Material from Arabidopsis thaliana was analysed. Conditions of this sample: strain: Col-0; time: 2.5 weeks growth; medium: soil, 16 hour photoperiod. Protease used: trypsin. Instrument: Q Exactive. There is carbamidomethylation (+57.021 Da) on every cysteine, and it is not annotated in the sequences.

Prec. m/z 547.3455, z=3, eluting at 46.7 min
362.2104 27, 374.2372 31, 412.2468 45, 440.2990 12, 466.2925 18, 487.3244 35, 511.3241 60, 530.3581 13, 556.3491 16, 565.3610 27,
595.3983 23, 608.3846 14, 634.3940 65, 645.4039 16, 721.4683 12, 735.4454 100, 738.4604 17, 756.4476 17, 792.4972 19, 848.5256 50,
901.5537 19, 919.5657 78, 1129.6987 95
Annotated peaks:
y3	374.2372
y4	487.3244
y5	634.3940
y6	735.4454
y7	848.5256
y8	919.5657
y10	1129.6987
y10²⁺	565.3610
b6	511.3241
b7	608.3846
b8	721.4683
b9	792.4972
y8-H2O	901.5537
y10-H2O²⁺	556.3491
LTF internal	362.2104
Best match: AAGVIVPLALTFLVQK
Match probability: 0.99
Not ruled out: none close
Formula: C79H134N18O19; Matched intensity: 80%; Cleavage: one end was not made by the enzyme; Residues the ladder does not order: A1-V6, V14-K16